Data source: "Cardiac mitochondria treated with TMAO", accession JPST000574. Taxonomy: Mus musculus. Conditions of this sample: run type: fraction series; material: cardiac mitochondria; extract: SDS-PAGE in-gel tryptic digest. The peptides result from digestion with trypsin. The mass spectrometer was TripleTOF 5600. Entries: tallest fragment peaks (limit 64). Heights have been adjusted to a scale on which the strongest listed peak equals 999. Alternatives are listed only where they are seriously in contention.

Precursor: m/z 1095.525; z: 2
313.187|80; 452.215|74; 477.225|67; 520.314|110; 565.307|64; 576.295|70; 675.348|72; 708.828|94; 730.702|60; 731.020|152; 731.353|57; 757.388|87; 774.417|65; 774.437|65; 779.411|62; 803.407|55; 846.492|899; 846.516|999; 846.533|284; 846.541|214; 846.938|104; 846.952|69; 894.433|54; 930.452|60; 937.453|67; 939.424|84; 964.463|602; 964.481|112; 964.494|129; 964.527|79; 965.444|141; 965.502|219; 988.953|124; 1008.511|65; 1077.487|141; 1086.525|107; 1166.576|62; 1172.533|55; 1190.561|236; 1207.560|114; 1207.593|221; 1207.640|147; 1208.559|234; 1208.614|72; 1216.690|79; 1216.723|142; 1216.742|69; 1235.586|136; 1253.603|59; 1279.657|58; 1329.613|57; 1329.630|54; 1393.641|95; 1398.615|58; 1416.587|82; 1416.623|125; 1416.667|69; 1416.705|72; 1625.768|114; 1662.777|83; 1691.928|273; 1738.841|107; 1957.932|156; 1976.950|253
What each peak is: 452.215 [y4], 565.307 [y5], 779.411 [y7], 937.453 [y9], 1008.511 [y10], 1329.613 [y13], 1416.623 [y14], 708.828 [y14++], 1662.777 [y16], 939.424 [y18++], 1976.950 [y19], 988.953 [y19++], 313.187 [b3], 675.348 [b6], 774.417 [b7], 1253.603 [b12], 1625.768 [b16], 1738.841 [b17], 1398.615 [y14-H2O], 757.388 [b7-NH3], 930.452 [b9-H2O], 1077.487 [b10-H2O], 1235.586 [b12-H2O], 1393.641 [b14-H2O], 1086.525 [precursor-H2O++]
Best candidate: NVVSQFVSSM(ox)SASADVLAM(ox)SK
Chance of being right: 99%
Matched intensity: 26%
Source protein: Cytochrome b-c1 complex subunit Rieske, mitochondrial (Uqcrfs1, Q9CR68)
Protein positions: 131-151
Protein's organism: Mus musculus
Observed mass: 2189.035 Da
Residues whose order the peaks leave open: N1-V2, S4-Q5, S9-S11, S13-A14, D15-V16, A18-K21